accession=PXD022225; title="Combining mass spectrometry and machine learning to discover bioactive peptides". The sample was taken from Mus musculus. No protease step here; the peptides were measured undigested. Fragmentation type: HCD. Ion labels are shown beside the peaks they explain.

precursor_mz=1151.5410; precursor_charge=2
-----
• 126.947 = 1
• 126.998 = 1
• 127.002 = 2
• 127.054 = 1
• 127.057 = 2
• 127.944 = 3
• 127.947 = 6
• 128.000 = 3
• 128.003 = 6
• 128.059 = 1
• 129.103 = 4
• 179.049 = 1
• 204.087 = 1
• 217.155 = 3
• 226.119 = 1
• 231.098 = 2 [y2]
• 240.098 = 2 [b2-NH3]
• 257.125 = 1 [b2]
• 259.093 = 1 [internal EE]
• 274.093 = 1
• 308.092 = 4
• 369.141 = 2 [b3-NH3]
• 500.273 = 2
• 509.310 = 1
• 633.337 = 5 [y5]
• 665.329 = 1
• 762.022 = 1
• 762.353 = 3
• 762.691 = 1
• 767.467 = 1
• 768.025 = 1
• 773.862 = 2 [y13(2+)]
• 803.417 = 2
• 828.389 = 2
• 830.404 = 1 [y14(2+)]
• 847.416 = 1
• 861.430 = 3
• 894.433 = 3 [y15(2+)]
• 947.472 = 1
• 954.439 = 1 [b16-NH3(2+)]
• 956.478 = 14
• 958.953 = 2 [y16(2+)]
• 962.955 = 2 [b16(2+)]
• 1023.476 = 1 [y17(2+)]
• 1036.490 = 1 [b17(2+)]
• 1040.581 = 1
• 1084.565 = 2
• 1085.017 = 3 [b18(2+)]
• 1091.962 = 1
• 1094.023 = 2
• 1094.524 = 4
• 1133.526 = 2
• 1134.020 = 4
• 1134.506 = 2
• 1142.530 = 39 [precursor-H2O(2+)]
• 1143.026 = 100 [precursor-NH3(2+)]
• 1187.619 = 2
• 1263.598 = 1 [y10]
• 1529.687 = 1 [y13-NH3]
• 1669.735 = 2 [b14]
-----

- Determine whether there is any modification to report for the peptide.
  Modifications to report: none.

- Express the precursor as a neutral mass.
  A neutral mass of 2301.067 Da follows from (m/z − 1.00728) × 2.

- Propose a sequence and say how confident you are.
  QQEEQLGPEESREEVRFPD (confidence 99%)